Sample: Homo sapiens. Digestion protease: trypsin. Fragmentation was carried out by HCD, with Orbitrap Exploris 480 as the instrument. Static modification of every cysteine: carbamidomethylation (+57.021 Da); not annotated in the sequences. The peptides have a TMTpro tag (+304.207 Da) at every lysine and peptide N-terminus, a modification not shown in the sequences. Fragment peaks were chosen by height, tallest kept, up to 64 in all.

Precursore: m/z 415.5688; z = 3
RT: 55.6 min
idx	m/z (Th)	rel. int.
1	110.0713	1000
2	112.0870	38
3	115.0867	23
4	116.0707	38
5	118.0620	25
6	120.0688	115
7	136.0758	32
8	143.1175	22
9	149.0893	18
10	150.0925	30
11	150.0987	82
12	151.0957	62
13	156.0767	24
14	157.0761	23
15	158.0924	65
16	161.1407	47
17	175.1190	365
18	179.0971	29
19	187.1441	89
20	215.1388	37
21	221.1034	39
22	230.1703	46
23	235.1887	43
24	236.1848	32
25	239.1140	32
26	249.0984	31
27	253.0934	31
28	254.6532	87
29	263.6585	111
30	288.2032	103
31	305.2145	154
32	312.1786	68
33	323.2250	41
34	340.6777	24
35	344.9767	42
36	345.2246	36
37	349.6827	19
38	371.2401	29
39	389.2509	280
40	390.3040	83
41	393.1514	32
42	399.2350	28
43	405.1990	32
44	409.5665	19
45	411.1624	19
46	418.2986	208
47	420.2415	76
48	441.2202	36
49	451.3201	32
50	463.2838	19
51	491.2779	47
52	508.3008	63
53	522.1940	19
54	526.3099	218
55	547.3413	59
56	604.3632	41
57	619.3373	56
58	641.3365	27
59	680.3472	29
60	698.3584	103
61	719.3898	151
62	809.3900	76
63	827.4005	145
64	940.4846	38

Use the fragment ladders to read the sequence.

From precursor m/z 415.5688 and charge 3+, the neutral mass comes to 1243.685 Da.

Starting from water plus a proton (19.018), the y series reads from the C-terminus:
y1 175.1190: +156.1012 = R
y2 288.2032: +113.0842 = L/I
y3 389.2509: +101.0477 = T
y4 526.3099: +137.0590 = H
y5 641.3365: +115.0266 = D
y6 698.3584: +57.0219 = G
y7 827.4005: +129.0421 = E
The whole peptide (MH+) lies 417.29 above the last y ion, matching L/I with the terminal +304.21

b series (read from the N-terminus; start 1.007, a proton):
b1 418.2986: +417.2913 = L/I with the terminal +304.21
b2 547.3413: +129.0427 = E
b3 604.3632: +57.0219 = G
b4 719.3898: +115.0266 = D

So the match is LEGDHTIR, and its mass works out to 1243.685 Da. These steps cannot tell L from I.

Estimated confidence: high, 99%
Annotated peaks:
y1+	175.1190
y2+	288.2032
y3+	389.2509
y4+	526.3099
y4++	263.6585
y5+	641.3365
y6+	698.3584
y6++	349.6827
y7+	827.4005
b1+	418.2986
b2+	547.3413
b3+	604.3632
b4+	719.3898
y1-NH3+	158.0924
y3-H2O+	371.2401
y4-H2O+	508.3008
y4-H2O++	254.6532
y6-H2O+	680.3472
y6-H2O++	340.6777
y7-H2O+	809.3900
y7-H2O++	405.1990
a1+	390.3040
precursor-H2O+++	409.5665
TI-CO internal	187.1441
TI internal	215.1388
HT-H2O internal	221.1034
HT internal	239.1140
DH internal	253.0934
GDHT internal	411.1624
immonium H	110.0713
immonium R-NH3	112.0870
tag ion	305.2145